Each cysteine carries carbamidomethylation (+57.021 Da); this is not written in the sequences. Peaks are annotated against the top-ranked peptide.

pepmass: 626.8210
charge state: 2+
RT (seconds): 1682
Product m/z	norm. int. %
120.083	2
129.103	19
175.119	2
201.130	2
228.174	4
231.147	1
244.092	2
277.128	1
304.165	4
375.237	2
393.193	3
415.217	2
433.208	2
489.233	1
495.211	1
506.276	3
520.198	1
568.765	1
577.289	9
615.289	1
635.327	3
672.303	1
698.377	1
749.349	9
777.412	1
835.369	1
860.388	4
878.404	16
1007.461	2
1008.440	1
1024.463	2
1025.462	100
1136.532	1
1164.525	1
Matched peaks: y1 (175.119), y3 (393.193), y4 (506.276), y5 (635.327), y6 (749.349), y7 (878.404), y8 (1025.462), y9²⁺ (577.289), b2 (228.174), b3 (375.237), y7-H2O (860.388), y8-H2O (1007.461), y8-NH3 (1008.440), y9-NH3 (1136.532), y9-NH3²⁺ (568.765), int EN (244.092), Imm-F (120.083)
Best candidate: VKFENELSMR (prob. 0.95)
Mods: none; Calculated mass: 1251.6282 Da; Error: -0.6 ppm; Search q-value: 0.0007; Order not fixed by the main ion series: S8-M9

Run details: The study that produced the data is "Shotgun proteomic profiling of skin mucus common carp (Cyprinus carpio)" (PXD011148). The sample material stems from Cyprinus carpio. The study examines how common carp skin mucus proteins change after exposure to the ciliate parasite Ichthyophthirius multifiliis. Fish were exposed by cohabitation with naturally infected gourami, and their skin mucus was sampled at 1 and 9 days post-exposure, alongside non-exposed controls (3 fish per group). Recorded for this sample: material: skin mucus; treatment: non-exposed control; group: non-exposed control. Digest: trypsin. Acquired on TripleTOF 5600.